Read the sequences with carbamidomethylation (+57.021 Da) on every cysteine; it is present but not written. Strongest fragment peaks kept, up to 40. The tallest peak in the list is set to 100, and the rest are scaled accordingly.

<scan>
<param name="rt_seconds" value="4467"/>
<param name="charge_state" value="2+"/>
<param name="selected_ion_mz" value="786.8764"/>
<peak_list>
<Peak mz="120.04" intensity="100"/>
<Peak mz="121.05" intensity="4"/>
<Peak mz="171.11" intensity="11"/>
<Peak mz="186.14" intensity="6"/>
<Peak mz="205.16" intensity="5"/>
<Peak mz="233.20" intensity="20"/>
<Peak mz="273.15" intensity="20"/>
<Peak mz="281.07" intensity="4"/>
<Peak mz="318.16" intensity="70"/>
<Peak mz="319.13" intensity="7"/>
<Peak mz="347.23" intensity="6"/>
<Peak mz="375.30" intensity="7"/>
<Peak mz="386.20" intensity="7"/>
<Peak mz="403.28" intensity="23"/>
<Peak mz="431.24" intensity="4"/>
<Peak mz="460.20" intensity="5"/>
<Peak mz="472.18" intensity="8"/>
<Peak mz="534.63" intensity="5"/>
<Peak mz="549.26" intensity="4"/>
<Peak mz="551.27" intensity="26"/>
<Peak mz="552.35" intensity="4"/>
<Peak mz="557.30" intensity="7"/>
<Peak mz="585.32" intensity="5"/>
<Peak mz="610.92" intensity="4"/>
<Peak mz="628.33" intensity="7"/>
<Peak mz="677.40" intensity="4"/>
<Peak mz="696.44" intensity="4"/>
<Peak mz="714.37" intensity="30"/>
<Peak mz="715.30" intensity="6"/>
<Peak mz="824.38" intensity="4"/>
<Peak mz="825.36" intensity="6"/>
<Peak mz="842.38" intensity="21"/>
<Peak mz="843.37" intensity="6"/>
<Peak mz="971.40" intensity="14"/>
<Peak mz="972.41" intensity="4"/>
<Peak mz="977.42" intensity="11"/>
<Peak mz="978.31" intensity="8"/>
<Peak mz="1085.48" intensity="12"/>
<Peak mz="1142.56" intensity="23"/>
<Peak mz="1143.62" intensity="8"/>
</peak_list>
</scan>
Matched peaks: y_2 +DF at 281.07; y_4 +RN at 551.27; y_5 +Y at 714.37; y_6 +Q at 842.38; y_7 +E at 971.40; y_8 +N at 1085.48; y_9 +G at 1142.56; y_10(2+) +I at 628.33; b_2 +LG at 171.11; b_3 +F at 318.16; b_4 +I at 431.24; y_6-H2O at 824.38; y_6-NH3 at 825.36; b_6-NH3 at 585.32; a_4 at 403.28; a_5 at 460.20; imm(F) at 120.04; y_4+i at 552.35; y_5+i at 715.30; y_6+i at 843.37; y_7+i at 972.41; y_9+i at 1143.62
Candidate: LGFIGNEQYRNDF (99%)
Chemical formula: C71H101N19O22 | Monoisotopic mass: 1571.7369 Da | Mass error: +0.9 ppm | Bonds covered: 9 of 12 | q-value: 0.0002 | Measured neutral mass: 1571.738 Da | Residues the ladder does not order: L1-G2, R10-N11, D12-F13

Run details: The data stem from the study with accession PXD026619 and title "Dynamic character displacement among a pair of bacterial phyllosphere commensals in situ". Species in the dataset: Rhizobium sp. Leaf68 and Sphingomonas sp. Leaf257. enzyme=trypsin. Precursors were fragmented using HCD; instrument: Orbitrap Fusion. MS2 resolution: low (0.5 m/z tolerance).